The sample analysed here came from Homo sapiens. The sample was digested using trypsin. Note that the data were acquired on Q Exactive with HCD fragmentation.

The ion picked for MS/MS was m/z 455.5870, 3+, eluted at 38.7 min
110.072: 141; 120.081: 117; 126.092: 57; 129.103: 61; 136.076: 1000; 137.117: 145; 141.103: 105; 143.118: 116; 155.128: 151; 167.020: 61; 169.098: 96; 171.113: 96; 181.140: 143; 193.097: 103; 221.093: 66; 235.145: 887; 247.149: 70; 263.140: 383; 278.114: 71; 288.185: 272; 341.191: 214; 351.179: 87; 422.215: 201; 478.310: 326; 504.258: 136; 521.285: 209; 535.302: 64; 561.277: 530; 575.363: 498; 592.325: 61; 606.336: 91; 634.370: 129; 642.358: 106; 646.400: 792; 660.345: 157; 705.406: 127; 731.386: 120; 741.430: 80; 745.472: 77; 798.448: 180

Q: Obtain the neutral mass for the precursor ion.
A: Result 1363.739 Da; calc: (m/z − 1.00728) × 3.

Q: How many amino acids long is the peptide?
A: It contains 13 residues.

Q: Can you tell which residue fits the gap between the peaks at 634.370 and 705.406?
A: Subtraction gives 71.036, which matches the residue mass of alanine (A) (71.037).

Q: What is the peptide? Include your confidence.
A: VNHAVLAVGYGEK[+8.0142] (confident, 99%)

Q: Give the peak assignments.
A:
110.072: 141 Imm-H; 120.081: 117 n/a; 126.092: 57 n/a; 129.103: 61 n/a; 136.076: 1000 Imm-Y; 137.117: 145 y1-H2O+; 141.103: 105 n/a; 143.118: 116 n/a; 155.128: 151 y1+; 167.020: 61 n/a; 169.098: 96 n/a; 171.113: 96 n/a; 181.140: 143 n/a; 193.097: 103 n/a; 221.093: 66 n/a; 235.145: 887 n/a; 247.149: 70 n/a; 263.140: 383 n/a; 278.114: 71 int GYG; 288.185: 272 n/a; 341.191: 214 y3+; 351.179: 87 b3+; 422.215: 201 b4+; 478.310: 326 n/a; 504.258: 136 y4+; 521.285: 209 b5+; 535.302: 64 n/a; 561.277: 530 y5+; 575.363: 498 n/a; 592.325: 61 n/a; 606.336: 91 n/a; 634.370: 129 b6+; 642.358: 106 n/a; 646.400: 792 n/a; 660.345: 157 y6+; 705.406: 127 b7+; 731.386: 120 y7+; 741.430: 80 n/a; 745.472: 77 n/a; 798.448: 180 n/a

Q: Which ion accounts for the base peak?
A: It is Imm-Y at m/z 136.076: the immonium ion of tyrosine.

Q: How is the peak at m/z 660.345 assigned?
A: At m/z 660.345 the ion is y6+, which denotes the last 6 residues (VGYGEK), charge 1+.

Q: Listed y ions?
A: y1, y3, y4, y5, y6 and y7.